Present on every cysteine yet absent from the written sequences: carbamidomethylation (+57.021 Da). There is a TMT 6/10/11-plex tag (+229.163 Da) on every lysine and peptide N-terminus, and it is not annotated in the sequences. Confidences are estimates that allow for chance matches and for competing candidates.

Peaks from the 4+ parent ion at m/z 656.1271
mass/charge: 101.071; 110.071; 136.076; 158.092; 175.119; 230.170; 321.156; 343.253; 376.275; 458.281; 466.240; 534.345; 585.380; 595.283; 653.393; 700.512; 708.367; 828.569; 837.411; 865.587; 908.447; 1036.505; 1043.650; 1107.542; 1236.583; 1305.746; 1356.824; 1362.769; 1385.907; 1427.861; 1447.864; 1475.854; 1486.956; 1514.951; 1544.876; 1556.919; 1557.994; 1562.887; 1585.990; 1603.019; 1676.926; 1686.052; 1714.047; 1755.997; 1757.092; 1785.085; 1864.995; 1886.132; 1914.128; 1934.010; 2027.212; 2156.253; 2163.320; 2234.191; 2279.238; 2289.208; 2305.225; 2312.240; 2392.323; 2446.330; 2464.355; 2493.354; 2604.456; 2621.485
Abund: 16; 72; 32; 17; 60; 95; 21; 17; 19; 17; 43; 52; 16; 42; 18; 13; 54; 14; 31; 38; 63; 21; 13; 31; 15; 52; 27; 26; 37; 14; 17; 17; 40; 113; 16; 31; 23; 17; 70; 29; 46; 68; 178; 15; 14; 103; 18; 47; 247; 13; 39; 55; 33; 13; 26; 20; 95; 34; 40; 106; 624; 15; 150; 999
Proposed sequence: LKQAKEEAQAEIEQYR [0.99]
Error: -0.0 ppm; Intensity explained: 61%; Cleavages seen: 12 of 15; Order taken from the database: A4-E6, Q14-Y15
Assigned peaks: [(101.071, "immonium Q"), (136.076, "immonium Y"), (158.092, "y1-NH3"), (175.119, "y1"), (230.170, "cleaved tag"), (321.156, "y2-NH3"), (343.253, "b1"), (466.240, "y3"), (595.283, "y4"), (700.512, "b2"), (708.367, "y5"), (828.569, "b3"), (837.411, "y6"), (908.447, "y7"), (1036.505, "y8"), (1107.542, "y9"), (1236.583, "y10"), (1385.907, "b6"), (1486.956, "a7"), (1514.951, "b7"), (1557.994, "a8"), (1585.990, "b8"), (1686.052, "a9"), (1714.047, "b9"), (1757.092, "a10"), (1785.085, "b10"), (1886.132, "a11"), (1914.128, "b11"), (2027.212, "b12"), (2156.253, "b13"), (2279.238, "y15"), (2621.485, "precursor")]

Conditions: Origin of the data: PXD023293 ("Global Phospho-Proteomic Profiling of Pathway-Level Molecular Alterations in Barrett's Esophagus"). The sample was prepared from Homo sapiens. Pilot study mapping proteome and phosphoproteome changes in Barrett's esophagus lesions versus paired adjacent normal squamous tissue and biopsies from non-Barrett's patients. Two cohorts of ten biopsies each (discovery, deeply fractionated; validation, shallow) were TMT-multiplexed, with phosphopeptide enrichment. Sample conditions: material: esophageal biopsy; multiplexed: Barrett's esophagus, paired adjacent normal and non-Barrett's control biopsies. Enzyme used for proteolysis: trypsin. Instrument for these spectra: Q Exactive HF-X. Note that fragments of known charge are reported as if singly charged.